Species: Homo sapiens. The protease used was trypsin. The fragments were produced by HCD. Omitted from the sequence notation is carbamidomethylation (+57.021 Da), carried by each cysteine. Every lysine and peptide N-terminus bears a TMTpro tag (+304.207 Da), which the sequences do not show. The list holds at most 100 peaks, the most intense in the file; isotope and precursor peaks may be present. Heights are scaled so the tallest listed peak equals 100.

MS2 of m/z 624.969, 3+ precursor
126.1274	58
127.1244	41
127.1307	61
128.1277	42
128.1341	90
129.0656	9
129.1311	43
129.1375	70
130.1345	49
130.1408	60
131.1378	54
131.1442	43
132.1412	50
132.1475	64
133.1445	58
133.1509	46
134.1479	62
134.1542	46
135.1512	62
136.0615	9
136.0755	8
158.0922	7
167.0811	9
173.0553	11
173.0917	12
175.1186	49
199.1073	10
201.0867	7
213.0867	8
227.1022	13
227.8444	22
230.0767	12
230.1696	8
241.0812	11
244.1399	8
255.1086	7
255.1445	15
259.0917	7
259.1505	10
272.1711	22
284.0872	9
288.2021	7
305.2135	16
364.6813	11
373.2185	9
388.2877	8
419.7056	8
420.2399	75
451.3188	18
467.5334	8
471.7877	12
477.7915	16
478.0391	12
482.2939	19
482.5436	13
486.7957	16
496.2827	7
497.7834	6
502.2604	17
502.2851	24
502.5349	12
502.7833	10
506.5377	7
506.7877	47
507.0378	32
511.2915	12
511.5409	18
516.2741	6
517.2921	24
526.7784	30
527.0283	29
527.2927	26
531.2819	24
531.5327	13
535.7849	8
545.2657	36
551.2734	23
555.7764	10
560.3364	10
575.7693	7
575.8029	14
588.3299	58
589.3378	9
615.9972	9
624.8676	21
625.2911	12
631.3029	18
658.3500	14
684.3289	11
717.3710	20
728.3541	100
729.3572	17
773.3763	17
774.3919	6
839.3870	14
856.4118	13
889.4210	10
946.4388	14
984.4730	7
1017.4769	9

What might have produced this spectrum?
{"DPAEGDGAQPEETPR": "near certain"}

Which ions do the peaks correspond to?
728.3541: y6+, 128.1341: tag reporter, 420.2399: b1+, 129.1375: tag reporter, 132.1475: tag reporter, 134.1479: tag reporter, 135.1512: tag reporter, 127.1307: tag reporter, 130.1408: tag reporter, 133.1445: tag reporter, 126.1274: tag reporter, 588.3299: b3+, 131.1378: tag reporter, 132.1412: tag reporter, 175.1186: y1+, 130.1345: tag reporter, 134.1542: tag reporter, 133.1509: tag reporter, 129.1311: tag reporter, 131.1442: tag reporter, 128.1277: tag reporter, 127.1244: tag reporter, 517.2921: b2+, 272.1711: y2+, 717.3710: b4+, 631.3029: y5+, 729.3572: y6+ isotope, 502.2604: y4+, 305.2135: cleaved tag, 255.1445: y2-NH3+, 946.4388: b7+, 839.3870: y7-NH3+, 856.4118: y7+, 230.0767: int(GDG), 364.6813: y6++, 560.3364: a3+, 889.4210: b6+, 1017.4769: b8+, 589.3378: b3+ isotope, 373.2185: y3+, 419.7056: y7-H2O++, 158.0922: y1-NH3+, 984.4730: y9+, 774.3919: b5+

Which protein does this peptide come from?
Neutral alpha-glucosidase AB (GANAB, Q14697), residues 192 to 206.